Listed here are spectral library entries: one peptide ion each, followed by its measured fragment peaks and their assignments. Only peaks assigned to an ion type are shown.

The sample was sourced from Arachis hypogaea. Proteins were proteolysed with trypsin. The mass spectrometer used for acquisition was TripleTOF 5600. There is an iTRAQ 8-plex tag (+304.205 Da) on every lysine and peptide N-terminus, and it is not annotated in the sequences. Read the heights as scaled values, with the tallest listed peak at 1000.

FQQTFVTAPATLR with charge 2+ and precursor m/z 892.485
175.120:631 = y1
424.289:261 = a1
452.282:1000 = b1
540.311:432 = y5-NH3
552.340:363 = a2
628.382:579 = y6
708.400:260 = b3
729.429:376 = y7
956.519:446 = b5
1055.593:362 = b6
1076.630:571 = y10
1204.672:905 = y11
1332.729:261 = y12
1479.776:842 = b11-NH3
Estimated confidence: 99%

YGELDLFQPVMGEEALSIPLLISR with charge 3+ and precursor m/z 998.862
175.122:338 = y1
262.153:259 = y2
305.213:235 = whole tag
324.229:259 = internal-IPL
375.234:188 = y3
468.280:235 = b1
654.332:284 = b3
698.463:763 = y6
767.424:402 = b4
882.452:861 = b5
898.568:1000 = y8
995.550:645 = b6
1082.684:352 = y10
1142.621:422 = b7
1270.648:716 = b8
1397.813:448 = y13
Estimated confidence: 99%

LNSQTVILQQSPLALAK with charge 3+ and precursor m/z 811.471
282.178:324 = internal-PLA
370.211:222 = internal-LQQ
451.316:948 = y1
458.810:203 = y6++
522.346:697 = y2
532.339:364 = b2
619.380:211 = b3
635.431:499 = y3
706.466:475 = y4
747.443:273 = b4
830.460:604 = b5-H2O
848.481:424 = b5
916.601:1000 = y6
929.544:386 = b6-H2O
947.543:500 = b6
1003.656:350 = y7
1060.638:852 = b7
1131.681:245 = y8
1173.704:626 = b8
1301.789:280 = b9
1516.860:440 = b11
Estimated confidence: 99%

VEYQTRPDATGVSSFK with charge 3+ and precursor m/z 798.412
376.281:215 = a1
404.274:1000 = b1
451.324:486 = y1
505.325:153 = a2
533.333:327 = b2
685.414:188 = y3
696.385:305 = b3
772.462:193 = y4
824.438:159 = b4
995.529:203 = y15++
1064.558:153 = b6-NH3
1312.699:181 = y10
1465.775:159 = b10
1621.851:175 = b12
Estimated confidence: 99%